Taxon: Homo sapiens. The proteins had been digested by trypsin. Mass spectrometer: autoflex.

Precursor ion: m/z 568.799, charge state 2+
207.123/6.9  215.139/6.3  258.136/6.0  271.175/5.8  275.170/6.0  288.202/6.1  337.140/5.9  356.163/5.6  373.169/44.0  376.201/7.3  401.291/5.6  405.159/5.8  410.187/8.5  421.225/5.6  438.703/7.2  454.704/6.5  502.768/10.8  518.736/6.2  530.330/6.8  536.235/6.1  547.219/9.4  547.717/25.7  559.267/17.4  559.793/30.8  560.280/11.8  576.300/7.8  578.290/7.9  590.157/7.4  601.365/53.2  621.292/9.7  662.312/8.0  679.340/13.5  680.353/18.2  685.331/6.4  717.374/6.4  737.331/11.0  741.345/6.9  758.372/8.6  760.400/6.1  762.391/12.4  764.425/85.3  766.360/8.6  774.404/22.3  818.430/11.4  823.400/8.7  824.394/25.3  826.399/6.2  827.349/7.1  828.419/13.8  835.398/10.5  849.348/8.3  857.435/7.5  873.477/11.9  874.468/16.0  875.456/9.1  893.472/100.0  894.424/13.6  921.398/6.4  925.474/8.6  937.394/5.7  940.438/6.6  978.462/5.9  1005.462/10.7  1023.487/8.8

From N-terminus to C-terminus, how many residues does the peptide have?
9 amino acid residues.

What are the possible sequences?
DKEYAEIIR - confident, 99%

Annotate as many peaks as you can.
y2 = 288.202, y3 = 401.291, y4 = 530.330, y5 = 601.365, y6 = 764.425, y7 = 893.472, b3 = 373.169, b4 = 536.235, y2-NH3 = 271.175, y7-H2O = 875.456, y8-NH3^2 = 502.768, parent-H2O^2 = 559.793, parent-NH3^2 = 560.280

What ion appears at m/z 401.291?
At m/z 401.291 the ion is y3, which denotes the last 3 residues (IIR), charge 1+.

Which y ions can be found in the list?
y2, y3, y4, y5, y6 and y7.